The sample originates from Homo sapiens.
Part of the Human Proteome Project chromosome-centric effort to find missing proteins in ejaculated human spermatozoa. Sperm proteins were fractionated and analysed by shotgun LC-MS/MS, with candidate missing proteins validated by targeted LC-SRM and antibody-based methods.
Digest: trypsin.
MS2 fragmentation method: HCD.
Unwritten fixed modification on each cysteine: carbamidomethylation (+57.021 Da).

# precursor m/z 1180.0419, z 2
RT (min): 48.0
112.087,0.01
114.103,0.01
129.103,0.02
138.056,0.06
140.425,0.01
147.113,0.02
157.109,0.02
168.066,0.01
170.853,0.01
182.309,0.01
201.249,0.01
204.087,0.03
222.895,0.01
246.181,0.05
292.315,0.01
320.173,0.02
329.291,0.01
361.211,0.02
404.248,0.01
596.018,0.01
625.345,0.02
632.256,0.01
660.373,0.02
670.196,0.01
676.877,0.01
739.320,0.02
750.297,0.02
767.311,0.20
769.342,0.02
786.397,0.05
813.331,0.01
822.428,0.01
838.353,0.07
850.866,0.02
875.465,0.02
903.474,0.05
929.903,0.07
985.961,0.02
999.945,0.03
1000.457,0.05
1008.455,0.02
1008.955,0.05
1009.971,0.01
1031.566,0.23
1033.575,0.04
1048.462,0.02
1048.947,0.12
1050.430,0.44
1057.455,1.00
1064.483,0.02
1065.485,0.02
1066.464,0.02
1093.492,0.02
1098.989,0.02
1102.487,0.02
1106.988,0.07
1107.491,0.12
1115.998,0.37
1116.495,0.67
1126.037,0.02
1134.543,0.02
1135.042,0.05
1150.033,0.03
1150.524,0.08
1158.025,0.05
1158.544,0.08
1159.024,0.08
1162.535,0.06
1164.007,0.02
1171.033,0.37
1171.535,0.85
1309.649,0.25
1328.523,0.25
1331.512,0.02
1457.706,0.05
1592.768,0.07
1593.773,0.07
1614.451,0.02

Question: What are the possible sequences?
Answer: RYTCGEAPDYDRSQWLDVK (99%)

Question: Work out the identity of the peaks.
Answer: [(147.113, "y1"), (246.181, "y2"), (361.211, "y3"), (660.373, "y5"), (875.465, "y7"), (1031.566, "y8"), (1309.649, "y10"), (1592.768, "y13"), (320.173, "b2"), (767.311, "b6"), (838.353, "b7"), (1050.430, "b9"), (1328.523, "b11"), (999.945, "b16^2"), (1057.455, "b17^2"), (1106.988, "b18^2"), (129.103, "y1-H2O"), (1093.492, "y18-NH3^2"), (750.297, "b6-NH3"), (1048.462, "b17-H2O^2"), (1048.947, "b17-NH3^2"), (739.320, "a6"), (1171.033, "precursor-H2O^2"), (1171.535, "precursor-NH3^2"), (112.087, "immonium R-NH3"), (1107.491, "b18^2 13C"), (1593.773, "y13 13C")]

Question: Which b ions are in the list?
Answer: b2, b6, b7, b9, b11, b16, b17 and b18.

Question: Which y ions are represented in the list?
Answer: y1, y2, y3, y5, y7, y8, y10 and y13.

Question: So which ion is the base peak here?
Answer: m/z 1057.455 is due to b17^2, that is, the first 17 residues (RYTCGEAPDYDRSQWLD), charge 2+.